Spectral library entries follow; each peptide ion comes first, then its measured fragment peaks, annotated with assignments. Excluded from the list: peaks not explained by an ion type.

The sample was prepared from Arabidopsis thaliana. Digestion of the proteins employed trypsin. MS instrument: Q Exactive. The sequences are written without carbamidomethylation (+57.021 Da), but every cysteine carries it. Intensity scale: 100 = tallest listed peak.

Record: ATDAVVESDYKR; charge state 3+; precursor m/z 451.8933
102.056 : 10 imm E
136.076 : 11 imm Y
143.118 : 21 internal AV-CO
145.097 : 61 a2
155.082 : 20 b2-H2O
159.076 : 21 internal DA-CO
171.113 : 18 internal AV
171.149 : 26 internal VV-CO
173.092 : 33 b2
175.119 : 31 y1
187.071 : 42 internal DA
189.087 : 41 internal TD-CO
199.144 : 11 internal VV
201.123 : 17 internal VE-CO
217.081 : 25 internal TD
229.117 : 19 internal VE
270.108 : 19 b3-H2O
286.139 : 39 internal DAV
288.119 : 28 b3
328.187 : 7 internal VVE
334.672 : 7 y5^2
390.188 : 11 y6-H2O^2
399.193 : 7 y6^2
448.727 : 38 y7^2
466.278 : 29 y3
498.261 : 15 y8^2
581.302 : 14 y4
591.291 : 11 y10^2
668.336 : 67 y5
779.363 : 11 y6-H2O
797.377 : 100 y6
896.446 : 91 y7
995.517 : 16 y8
Assignment confidence: 0.99